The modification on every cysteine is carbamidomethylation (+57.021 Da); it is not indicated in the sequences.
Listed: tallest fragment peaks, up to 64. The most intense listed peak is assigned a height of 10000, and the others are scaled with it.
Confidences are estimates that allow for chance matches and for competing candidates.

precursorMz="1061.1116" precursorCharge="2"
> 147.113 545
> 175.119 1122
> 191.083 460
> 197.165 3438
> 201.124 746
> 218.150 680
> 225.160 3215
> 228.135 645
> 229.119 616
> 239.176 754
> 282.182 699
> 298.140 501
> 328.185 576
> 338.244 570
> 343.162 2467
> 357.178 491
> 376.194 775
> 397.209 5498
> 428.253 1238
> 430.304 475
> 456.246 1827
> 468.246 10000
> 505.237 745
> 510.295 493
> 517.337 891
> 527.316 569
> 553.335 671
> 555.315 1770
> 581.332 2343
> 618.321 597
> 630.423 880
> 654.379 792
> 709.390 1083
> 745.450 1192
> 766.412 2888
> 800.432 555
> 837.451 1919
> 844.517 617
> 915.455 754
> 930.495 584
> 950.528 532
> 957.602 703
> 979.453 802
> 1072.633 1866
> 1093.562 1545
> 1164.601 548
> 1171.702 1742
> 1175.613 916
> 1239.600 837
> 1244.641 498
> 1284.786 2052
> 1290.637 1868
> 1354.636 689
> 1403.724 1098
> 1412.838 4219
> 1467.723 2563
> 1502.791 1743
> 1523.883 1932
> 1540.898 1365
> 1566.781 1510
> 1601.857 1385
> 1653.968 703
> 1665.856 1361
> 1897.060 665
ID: [+26.0157]-VVGDALQGALVDLVDLSLVAK 0.90
Mods: an acetaldehyde adduct on the N-terminus | Share of listed intensity explained: 64% | Bonds covered: 18 of 20 | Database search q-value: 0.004 | From protein: DNA protection during starvation protein (dps, A0ABY3YXL0) | Protein positions: 15-35 | Taxon: Streptomyces rimosus | Order not fixed by the main ion series: V1-V2, L18-V19
Fragment ions:
147.113  y(1)
197.165  a(2)
201.124  y(2)-NH3
218.150  y(2)
225.160  b(2)
229.119  internal DL
282.182  b(3)
328.185  internal LVD
343.162  internal VGDA
357.178  internal GDAL
397.209  b(4)
430.304  y(4)
468.246  b(5)
517.337  y(5)
553.335  a(6)
581.332  b(6)
630.423  y(6)
709.390  b(7)
745.450  y(7)
766.412  b(8)
837.451  b(9)
844.517  y(8)
950.528  b(10)
957.602  y(9)
1072.633  y(10)
1171.702  y(11)
1284.786  y(12)
1412.838  y(14)
1523.883  y(15)-NH3
1540.898  y(15)
1653.968  y(16)
1897.060  y(19)

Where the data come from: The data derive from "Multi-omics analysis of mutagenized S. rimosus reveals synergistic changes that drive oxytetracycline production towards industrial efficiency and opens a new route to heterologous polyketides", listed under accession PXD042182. Source species: Streptomyces rimosus subsp. rimosus. The sample: material: cells. enzyme=trypsin. The mass spectrometer used for acquisition was Q Exactive HF. These are deconvoluted peaks, so an ion of higher charge, the precursor included, can appear at its 1+ m/z.